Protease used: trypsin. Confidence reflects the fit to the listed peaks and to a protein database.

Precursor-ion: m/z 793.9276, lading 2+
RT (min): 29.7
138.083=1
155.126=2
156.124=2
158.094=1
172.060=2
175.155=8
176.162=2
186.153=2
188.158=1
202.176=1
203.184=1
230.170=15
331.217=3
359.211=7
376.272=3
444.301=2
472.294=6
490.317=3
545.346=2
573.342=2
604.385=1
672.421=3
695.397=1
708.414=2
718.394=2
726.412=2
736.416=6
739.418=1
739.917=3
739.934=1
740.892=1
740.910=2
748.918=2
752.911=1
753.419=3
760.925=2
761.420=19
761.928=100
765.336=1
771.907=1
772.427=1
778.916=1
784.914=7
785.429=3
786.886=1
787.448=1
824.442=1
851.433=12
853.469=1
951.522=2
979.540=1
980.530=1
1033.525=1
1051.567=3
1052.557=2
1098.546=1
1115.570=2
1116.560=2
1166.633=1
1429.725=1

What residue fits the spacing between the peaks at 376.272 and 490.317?
The residue mass of asparagine (N) is 114.043, which matches the gap of 114.045.

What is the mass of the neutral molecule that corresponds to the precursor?
1585.841 Da, calculated as (m/z − 1.00728) × 2.

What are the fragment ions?
| m/z | ion |
|---|---|
| 376.272 | y1 +K(tmt) |
| 490.317 | y2 +N |
| 1115.570 | y7 |
| 359.211 | b1 +(tmt)-E |
| 472.294 | b2 +I |
| 573.342 | b3 +T |
| 851.433 | b5 +YD |
| 672.421 | y4-64 |
| 787.448 | y5-64 |
| 718.394 | b4-18 |
| 331.217 | a1 |
| 444.301 | a2 |
| 545.346 | a3 |
| 761.928 | precursor-64^2+ |
| 784.914 | precursor-18^2+ |
| 230.170 | whole tag |

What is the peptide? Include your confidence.
(tmt)-EITYDM(ox)VNK(tmt) 99%

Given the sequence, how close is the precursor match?
Expected m/z 793.9286; deviation -1.3 ppm.

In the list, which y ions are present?
y1, y2 and y7.

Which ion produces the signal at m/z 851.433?
The peak at m/z 851.433 comes from b5, that is, the first 5 residues (EITYD), charge 1+.

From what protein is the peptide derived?
eIF3 p110 (HaLaN_05563, A0A699YJJ8, Haematococcus lacustris), residues 17 to 25; the same sequence is also encoded elsewhere (other genes: 1).